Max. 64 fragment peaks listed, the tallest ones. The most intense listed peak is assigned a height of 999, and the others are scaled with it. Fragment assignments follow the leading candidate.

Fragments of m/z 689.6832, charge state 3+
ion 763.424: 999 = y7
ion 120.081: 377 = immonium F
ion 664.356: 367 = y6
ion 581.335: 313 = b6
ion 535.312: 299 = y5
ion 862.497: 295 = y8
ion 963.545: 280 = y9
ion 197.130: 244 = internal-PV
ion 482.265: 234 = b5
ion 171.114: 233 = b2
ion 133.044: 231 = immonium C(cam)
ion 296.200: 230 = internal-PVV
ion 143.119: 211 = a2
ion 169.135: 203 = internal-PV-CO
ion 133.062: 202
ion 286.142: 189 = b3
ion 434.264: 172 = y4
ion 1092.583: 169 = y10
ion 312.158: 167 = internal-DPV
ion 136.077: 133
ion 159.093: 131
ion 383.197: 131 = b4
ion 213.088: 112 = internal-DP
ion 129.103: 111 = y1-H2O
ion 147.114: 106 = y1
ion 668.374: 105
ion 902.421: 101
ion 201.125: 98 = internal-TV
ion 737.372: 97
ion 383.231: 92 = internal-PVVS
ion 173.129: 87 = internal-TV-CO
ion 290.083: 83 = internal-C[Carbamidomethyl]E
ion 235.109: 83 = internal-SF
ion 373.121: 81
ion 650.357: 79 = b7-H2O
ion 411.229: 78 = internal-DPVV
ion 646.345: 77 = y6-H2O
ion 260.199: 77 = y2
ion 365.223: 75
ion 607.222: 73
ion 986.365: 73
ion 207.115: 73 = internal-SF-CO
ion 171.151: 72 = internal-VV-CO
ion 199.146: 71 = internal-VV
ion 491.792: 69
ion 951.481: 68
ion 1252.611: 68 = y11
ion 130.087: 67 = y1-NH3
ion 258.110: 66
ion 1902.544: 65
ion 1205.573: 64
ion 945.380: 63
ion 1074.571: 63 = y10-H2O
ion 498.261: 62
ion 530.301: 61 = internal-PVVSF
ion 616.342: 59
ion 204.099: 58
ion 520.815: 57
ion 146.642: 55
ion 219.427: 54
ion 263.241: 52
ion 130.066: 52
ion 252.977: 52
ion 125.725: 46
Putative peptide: VADPVVSFC[Carbamidomethyl]ETVVETSSLK - 99%
Mods: carbamidomethylation on C9; Formula: C90H147N21O32S; Precursor mass error: +1.7 ppm; Matched intensity: 77%; Cleavages seen: 15 of 18; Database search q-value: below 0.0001; Source protein: 116 kDa U5 small nuclear ribonucleoprotein component (LOC113494621, A0A7E5VKK1); Residues: 673-691

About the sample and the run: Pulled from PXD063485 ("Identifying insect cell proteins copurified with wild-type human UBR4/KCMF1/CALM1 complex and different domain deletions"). Sample: Trichoplusia ni. Sample conditions: strain: High Five cells; material: purified recombinant human UBR4/KCMF1/CALM1 complex with copurified insect proteins; extract: HisTrap affinity and size-exclusion purification. Enzymatic digestion was performed using trypsin. Instrument: Orbitrap Exploris 480; fragmentation: HCD.